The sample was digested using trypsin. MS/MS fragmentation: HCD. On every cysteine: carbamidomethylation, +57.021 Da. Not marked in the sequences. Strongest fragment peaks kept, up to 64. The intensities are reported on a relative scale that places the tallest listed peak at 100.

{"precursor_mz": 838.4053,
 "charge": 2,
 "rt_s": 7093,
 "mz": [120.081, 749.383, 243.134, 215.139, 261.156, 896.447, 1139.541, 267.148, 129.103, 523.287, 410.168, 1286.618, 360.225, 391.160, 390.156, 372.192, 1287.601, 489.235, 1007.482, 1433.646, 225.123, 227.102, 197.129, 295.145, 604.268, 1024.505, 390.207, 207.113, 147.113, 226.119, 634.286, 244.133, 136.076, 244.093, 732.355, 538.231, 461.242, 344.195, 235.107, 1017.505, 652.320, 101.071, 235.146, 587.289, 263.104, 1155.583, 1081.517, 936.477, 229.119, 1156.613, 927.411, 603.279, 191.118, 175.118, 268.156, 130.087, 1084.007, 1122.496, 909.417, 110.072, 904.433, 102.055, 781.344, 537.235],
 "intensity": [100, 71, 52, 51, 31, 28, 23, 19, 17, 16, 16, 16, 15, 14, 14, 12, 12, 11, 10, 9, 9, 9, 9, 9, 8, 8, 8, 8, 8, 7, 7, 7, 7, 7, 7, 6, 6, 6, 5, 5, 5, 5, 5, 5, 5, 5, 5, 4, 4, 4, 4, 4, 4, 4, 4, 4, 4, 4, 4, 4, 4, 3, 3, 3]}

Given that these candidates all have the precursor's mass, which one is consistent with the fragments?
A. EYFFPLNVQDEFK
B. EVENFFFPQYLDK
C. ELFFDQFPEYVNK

Answer: C
Matched ions (b and y): 1 for A, 2 for B and 14 for C.

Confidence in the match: 0.99
Fragment ions:
Q immonium	101.071
a1	102.055
F immonium	120.081
y1-H2O	129.103
y1-NH3	130.087
Y immonium	136.076
y1	147.113
a2	215.139
b2-H2O	225.123
int. PE	227.102
int. FD-CO	235.107
b2	243.134
int. DQ	244.093
y2-NH3	244.133
y2	261.156
int. FD	263.104
int. FF-CO	267.148
int. FF	295.145
y3	360.225
b3-H2O	372.192
b3	390.207
int. FDQ	391.160
int. FFD	410.168
int. PEYV	489.235
y4	523.287
int. FPEY	537.235
int. FFDQ	538.231
int. PEYVN	603.279
b5-H2O	634.286
y5	652.320
y6-NH3	732.355
y6	749.383
y7	896.447
b7-H2O	909.417
b7	927.411
y8-NH3	1007.482
y8	1024.505
y9-NH3	1122.496
y9	1139.541
y10	1286.618
y11	1433.646